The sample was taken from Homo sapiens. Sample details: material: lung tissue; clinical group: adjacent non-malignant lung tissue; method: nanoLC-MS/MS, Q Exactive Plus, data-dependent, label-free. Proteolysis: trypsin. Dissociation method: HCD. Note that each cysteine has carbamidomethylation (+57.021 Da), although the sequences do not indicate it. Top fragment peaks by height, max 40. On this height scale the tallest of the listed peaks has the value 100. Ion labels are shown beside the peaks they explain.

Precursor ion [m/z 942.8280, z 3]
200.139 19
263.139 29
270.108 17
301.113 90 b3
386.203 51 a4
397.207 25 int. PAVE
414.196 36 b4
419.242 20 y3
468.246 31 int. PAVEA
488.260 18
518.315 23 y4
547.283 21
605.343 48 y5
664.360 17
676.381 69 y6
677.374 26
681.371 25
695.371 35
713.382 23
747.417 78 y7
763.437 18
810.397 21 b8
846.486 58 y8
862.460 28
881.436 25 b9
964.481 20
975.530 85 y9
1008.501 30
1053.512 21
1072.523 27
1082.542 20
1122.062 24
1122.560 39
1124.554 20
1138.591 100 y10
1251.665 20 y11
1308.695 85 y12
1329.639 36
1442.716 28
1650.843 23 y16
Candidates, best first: {"GENIPAVEAPVVADGVGLYEVAASVIMR": 0.99}
Modified residues: none; Molecular formula: C125H204N32O40S; Monoisotopic mass: 2825.4633 Da; Precursor error: -0.4 ppm; Explained intensity: 62%; Bonds covered: 15 of 27; Organism: Homo sapiens